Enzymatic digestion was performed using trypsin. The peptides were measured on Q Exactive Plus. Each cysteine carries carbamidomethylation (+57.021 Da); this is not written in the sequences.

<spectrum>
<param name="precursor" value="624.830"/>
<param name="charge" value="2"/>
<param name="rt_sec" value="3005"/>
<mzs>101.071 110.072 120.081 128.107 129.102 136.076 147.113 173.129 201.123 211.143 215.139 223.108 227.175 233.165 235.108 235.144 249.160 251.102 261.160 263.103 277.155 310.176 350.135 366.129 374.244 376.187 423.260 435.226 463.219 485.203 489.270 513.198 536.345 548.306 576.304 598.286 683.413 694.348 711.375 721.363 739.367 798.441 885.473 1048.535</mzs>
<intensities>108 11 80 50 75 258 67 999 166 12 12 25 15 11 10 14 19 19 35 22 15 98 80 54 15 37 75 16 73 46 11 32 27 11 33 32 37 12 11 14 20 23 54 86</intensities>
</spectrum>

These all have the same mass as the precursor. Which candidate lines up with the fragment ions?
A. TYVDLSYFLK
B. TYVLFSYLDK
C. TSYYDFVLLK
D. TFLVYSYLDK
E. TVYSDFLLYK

Answer: E
Matched b and y ions: 2 for A, 3 for B, 1 for C, 2 for D and 9 for E.

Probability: 99%
Explained peaks: Imm-F (120.081), y1-H2O (129.102), Imm-Y (136.076), y1 (147.113), a2 (173.129), b2 (201.123), int(YS-CO) (223.108), int(LL) (227.175), int(FL-CO) (233.165), int(DF-CO) (235.108), int(LY-CO) (249.160), int(YS) (251.102), int(FL) (261.160), int(DF) (263.103), int(LY) (277.155), y2 (310.176), int(SDF) (350.135), int(YSD) (366.129), int(FLL) (374.244), int(DFL) (376.187), y3 (423.260), int(SDFL) (463.219), int(DFLL) (489.270), int(YSDF) (513.198), y4 (536.345), y5 (683.413), y6 (798.441), y7 (885.473), y8 (1048.535)